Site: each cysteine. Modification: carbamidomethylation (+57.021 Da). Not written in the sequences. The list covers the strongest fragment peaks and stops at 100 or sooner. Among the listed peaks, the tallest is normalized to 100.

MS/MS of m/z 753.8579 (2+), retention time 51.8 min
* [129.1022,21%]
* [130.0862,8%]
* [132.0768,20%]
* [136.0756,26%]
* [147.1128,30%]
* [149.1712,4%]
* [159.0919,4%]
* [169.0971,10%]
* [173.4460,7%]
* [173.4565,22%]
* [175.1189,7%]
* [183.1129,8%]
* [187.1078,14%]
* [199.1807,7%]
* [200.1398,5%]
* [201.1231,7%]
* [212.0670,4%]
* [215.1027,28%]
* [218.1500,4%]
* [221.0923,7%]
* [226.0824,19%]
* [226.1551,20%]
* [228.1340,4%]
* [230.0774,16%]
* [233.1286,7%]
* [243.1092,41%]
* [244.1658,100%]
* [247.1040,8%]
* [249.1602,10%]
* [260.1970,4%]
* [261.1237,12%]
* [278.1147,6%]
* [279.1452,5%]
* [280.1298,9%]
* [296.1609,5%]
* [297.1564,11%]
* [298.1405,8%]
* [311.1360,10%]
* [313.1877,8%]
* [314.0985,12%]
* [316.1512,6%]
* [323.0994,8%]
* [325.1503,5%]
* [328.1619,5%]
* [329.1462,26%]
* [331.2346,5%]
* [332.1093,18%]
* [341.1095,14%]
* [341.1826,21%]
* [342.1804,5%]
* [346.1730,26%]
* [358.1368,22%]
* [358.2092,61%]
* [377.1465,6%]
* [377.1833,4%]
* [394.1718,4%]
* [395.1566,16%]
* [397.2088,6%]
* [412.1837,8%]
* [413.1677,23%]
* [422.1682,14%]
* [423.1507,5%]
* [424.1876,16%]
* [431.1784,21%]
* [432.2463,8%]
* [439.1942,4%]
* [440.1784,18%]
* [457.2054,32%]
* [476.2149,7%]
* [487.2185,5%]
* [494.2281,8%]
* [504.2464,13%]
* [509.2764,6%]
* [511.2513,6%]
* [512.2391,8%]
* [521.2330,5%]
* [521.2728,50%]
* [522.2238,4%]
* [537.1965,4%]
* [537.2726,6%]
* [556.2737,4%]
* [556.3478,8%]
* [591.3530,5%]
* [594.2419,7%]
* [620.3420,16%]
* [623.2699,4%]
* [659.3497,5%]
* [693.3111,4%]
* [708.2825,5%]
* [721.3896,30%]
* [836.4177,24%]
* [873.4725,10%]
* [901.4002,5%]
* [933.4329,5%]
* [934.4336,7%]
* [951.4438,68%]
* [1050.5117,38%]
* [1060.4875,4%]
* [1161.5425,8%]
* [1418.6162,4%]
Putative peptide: VDNQVDDTVYNPK (confident)
Modifications: none
Theoretical neutral mass: 1505.6998 Da
Backbone bonds with an ion: 11 of 12
Protein's organism: Fusobacterium nucleatum
Neutral mass: 1505.701 Da
Order not shown by the fragments: V1-D2
Interpreted peaks:
| m/z | ion |
|---|---|
| 129.1022 | y(1)-H2O |
| 130.0862 | y(1)-NH3 |
| 136.0756 | Imm-Y |
| 147.1128 | y(1) |
| 183.1129 | internal-TV-H2O |
| 187.1078 | a(2) |
| 200.1398 | internal-QV-CO |
| 201.1231 | internal-TV |
| 215.1027 | b(2) |
| 226.1551 | y(2)-H2O |
| 228.1340 | internal-QV |
| 230.0774 | internal-DN |
| 243.1092 | internal-NQ |
| 244.1658 | y(2) |
| 278.1147 | internal-YN |
| 298.1405 | internal-DTV-H2O |
| 311.1360 | b(3)-H2O |
| 314.0985 | internal-DDT-H2O |
| 316.1512 | internal-DTV |
| 329.1462 | b(3) |
| 332.1093 | internal-DDT |
| 341.1826 | y(3)-NH3 |
| 342.1804 | internal-NQV |
| 358.1368 | internal-DNQ |
| 358.2092 | y(3) |
| 377.1833 | internal-VYN |
| 431.1784 | internal-VDDT |
| 439.1942 | b(4)-H2O |
| 440.1784 | b(4)-NH3 |
| 457.2054 | b(4) |
| 504.2464 | y(4)-NH3 |
| 521.2728 | y(4) |
| 556.2737 | b(5) |
| 620.3420 | y(5) |
| 721.3896 | y(6) |
| 836.4177 | y(7) |
| 933.4329 | y(8)-H2O |
| 951.4438 | y(8) |
| 1050.5117 | y(9) |
| 1161.5425 | y(10)-NH3 |

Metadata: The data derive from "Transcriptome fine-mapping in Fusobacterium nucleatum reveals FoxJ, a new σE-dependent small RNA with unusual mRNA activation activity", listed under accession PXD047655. Sample species: Fusobacterium nucleatum subsp. nucleatum ATCC 23726. Sample conditions: strain: ATCC 23726; material: cells; genome: NZ_CP028109.1. Peptides were generated by digestion with trypsin. The peptide ions were fragmented by HCD; the mass spectrometer was Orbitrap Fusion.